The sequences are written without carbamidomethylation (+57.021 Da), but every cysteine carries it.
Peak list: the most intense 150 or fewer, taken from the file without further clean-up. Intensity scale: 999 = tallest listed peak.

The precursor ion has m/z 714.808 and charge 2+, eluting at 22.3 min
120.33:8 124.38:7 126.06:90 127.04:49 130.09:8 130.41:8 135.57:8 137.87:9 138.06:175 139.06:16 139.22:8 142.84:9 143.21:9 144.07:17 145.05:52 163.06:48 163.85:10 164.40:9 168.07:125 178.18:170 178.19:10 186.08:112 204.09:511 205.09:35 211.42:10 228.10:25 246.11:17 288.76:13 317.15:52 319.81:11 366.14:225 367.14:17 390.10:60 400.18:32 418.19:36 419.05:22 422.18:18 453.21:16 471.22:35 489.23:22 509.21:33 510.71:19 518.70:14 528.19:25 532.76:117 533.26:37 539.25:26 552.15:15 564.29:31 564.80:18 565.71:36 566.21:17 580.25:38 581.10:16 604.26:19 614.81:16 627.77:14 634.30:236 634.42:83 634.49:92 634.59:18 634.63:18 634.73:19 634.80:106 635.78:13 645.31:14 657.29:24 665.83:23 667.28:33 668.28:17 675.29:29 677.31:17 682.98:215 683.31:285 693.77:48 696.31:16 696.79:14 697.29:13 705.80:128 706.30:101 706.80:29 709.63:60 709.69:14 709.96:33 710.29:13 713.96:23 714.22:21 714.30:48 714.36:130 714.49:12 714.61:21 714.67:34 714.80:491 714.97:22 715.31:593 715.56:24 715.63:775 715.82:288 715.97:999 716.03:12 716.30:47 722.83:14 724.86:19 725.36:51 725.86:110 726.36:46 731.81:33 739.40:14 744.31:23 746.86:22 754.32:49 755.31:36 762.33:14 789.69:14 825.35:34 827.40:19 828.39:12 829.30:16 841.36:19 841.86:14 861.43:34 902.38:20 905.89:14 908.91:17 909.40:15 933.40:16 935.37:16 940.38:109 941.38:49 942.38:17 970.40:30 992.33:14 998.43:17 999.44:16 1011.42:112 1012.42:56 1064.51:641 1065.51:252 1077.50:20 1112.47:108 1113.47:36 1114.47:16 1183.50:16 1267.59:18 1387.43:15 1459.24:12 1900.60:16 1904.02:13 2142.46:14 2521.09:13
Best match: SSAATAN(deam)ASSASCSR (prob. 0.99)
Modified residues: deamidation on N7
Formula: C52H89N19O26S
Monoisotopic mass: 1427.5947 Da
Matched intensity: 18%
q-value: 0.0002
Source protein: Cytoskeleton-associated protein 4 (Ckap4, Q8BMK4)
Location: 67-81
Order not shown by the fragments: C13-R15
Assignments: b3-H2O at 228.10, b3 at 246.11, b4 at 317.15, b5-H2O at 400.18, b5 at 418.19, y3 at 422.18, b6-H2O at 471.22, b6 at 489.23, y4 at 509.21, y5 at 580.25, b7 at 604.26, y13(2+) at 627.77, b8-H2O at 657.29, y6 at 667.28, y6 M+1 at 668.28, b8 at 675.29, prec-H2O(2+) at 705.80, prec-H2O(2+) M+1 at 706.30, prec-H2O(2+) M+2 at 706.80, prec(2+) at 714.80, b9-H2O at 744.31, y7 at 754.32, b9 at 762.33, y8 at 825.35, b11-H2O at 902.38, y9 at 940.38, y9 M+1 at 941.38, y9 M+2 at 942.38, y10 at 1011.42, y10 M+1 at 1012.42, y11 at 1112.47, y11 M+1 at 1113.47, y11 M+2 at 1114.47, y12 at 1183.50

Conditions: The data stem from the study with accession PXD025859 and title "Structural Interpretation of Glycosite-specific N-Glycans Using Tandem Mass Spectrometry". Sample details: organism: Mus musculus; material: brain; treatment: untreated; extract: MAX glycopeptide enrichment. Digestion was done with trypsin. How were the spectra acquired? On Orbitrap Fusion Lumos, using HCD.